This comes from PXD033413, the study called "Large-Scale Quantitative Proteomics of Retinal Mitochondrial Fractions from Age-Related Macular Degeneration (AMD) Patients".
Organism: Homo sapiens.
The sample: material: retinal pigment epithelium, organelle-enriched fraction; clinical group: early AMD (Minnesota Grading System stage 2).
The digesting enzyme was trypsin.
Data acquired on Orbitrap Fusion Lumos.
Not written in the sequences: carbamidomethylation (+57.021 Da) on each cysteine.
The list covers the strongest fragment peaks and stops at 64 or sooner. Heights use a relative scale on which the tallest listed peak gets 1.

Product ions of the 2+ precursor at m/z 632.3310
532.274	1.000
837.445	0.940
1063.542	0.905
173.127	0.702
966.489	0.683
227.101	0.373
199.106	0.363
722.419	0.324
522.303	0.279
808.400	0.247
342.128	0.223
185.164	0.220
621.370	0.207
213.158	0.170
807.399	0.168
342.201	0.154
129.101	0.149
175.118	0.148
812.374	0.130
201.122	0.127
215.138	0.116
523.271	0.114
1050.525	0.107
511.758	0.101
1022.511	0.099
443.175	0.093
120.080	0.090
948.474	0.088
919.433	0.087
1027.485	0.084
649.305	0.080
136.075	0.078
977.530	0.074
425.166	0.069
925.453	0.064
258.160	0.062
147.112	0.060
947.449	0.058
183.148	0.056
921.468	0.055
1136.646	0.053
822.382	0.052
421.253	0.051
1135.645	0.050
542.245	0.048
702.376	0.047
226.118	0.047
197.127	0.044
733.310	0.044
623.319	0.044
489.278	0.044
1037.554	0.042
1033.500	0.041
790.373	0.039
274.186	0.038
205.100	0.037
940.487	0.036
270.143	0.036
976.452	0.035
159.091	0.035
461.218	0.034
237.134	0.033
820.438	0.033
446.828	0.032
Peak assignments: y1 +R at 175.118, y2 +V at 274.186, y3 +F at 421.253, y4 +T at 522.303, y5 +V at 621.370, y6 +T at 722.419, y7 +D at 837.445, y8 +E at 966.489, y9 +P at 1063.542, y9++ at 532.274, b2 +SI at 201.122, b5 +PED at 542.245, y8-H2O at 948.474, y9-H2O++ at 523.271, a2 at 173.127, int PE-CO at 199.106, int PE at 227.101, int PED at 342.128, int PEDT at 443.175, imm F at 120.080
Top candidate: SIPEDTVTFVR
Confidence: high, 99%
Runners-up: -
Modified residues: none; Calculated monoisotopic mass: 1262.6507 Da; Precursor mass error: -2.5 ppm; From protein: Sterol 26-hydroxylase, mitochondrial (CYP27A1, Q02318); Residues: 232-242; Organism: Homo sapiens; Measured neutral mass: 1262.647 Da